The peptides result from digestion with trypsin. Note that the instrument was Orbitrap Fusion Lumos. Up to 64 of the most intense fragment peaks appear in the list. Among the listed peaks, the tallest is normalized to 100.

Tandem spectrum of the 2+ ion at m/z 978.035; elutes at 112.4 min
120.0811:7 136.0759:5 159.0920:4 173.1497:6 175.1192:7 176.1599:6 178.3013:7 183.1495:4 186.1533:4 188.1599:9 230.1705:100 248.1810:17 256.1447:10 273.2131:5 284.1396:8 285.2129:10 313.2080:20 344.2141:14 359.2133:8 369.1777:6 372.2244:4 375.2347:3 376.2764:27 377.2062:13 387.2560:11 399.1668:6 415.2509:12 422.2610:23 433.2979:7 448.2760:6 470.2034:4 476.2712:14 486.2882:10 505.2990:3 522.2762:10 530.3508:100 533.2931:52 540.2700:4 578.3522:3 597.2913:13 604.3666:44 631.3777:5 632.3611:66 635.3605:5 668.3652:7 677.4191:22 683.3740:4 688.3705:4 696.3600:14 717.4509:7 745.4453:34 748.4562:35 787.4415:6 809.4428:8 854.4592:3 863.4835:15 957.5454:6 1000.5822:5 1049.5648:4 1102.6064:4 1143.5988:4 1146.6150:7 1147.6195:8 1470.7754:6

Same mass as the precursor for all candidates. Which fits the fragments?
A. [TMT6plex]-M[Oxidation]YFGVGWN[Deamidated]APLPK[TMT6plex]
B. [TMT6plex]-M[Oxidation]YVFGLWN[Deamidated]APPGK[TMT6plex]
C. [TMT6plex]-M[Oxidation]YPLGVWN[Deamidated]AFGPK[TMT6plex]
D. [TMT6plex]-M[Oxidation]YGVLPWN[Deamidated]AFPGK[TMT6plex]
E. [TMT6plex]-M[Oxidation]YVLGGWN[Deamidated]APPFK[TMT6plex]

D ([TMT6plex]-M[Oxidation]YGVLPWN[Deamidated]AFPGK[TMT6plex]).

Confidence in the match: high
What each peak is: 120.0811 is immonium F | 136.0759 is immonium Y | 159.0920 is immonium W | 230.1705 is tag ion | 376.2764 is y1 | 377.2062 is b1 | 399.1668 is int PWN[Deamidated] | 433.2979 is y2 | 470.2034 is int PWN[Deamidated]A | 476.2712 is b2-CH4SO | 530.3508 is y3 | 533.2931 is b3-CH4SO | 540.2700 is b2 | 597.2913 is b3 | 632.3611 is b4-CH4SO | 668.3652 is a4 | 677.4191 is y4 | 696.3600 is b4 | 745.4453 is b5-CH4SO | 748.4562 is y5 | 809.4428 is b5 | 863.4835 is y6 | 1049.5648 is y7 | 1143.5988 is b8-CH4SO | 1146.6150 is y8 | 1147.6195 is y8 isotope